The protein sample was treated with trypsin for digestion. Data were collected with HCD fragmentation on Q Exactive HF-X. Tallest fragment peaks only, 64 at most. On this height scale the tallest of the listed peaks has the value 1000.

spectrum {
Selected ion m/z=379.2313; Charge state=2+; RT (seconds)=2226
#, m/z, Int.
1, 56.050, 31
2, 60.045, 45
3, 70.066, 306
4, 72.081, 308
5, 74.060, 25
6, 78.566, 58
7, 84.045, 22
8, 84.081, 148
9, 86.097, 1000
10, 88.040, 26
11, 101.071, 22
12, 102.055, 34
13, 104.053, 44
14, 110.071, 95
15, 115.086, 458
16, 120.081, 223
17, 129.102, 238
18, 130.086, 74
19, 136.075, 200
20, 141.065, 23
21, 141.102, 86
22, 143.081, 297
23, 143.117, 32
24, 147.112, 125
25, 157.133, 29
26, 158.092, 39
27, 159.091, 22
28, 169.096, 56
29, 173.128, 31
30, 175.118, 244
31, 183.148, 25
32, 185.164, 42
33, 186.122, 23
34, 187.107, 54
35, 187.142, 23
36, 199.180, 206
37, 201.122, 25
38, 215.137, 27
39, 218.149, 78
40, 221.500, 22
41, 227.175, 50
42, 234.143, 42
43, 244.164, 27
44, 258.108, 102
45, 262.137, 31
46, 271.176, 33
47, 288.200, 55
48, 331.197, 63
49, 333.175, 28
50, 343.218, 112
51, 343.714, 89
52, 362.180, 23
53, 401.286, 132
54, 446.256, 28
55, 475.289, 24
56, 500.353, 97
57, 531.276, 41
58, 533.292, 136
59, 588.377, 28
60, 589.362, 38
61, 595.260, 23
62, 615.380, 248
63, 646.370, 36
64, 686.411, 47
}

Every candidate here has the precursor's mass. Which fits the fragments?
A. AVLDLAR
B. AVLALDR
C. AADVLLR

C; AADVLLR. Matched b and y ions by option: 3 for A, 3 for B and 9 for C.

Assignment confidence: 0.99
Identified fragments: {"72.08": "imm. V", "86.10": "imm. L/I", "88.04": "imm. D", "115.09": "a2", "143.08": "b2", "158.09": "y1-NH3", "175.12": "y1", "199.18": "LL-CO internal", "227.18": "LL internal", "258.11": "b3", "271.18": "y2-NH3", "288.20": "y2", "343.71": "y6^2", "401.29": "y3", "500.35": "y4", "615.38": "y5", "686.41": "y6"}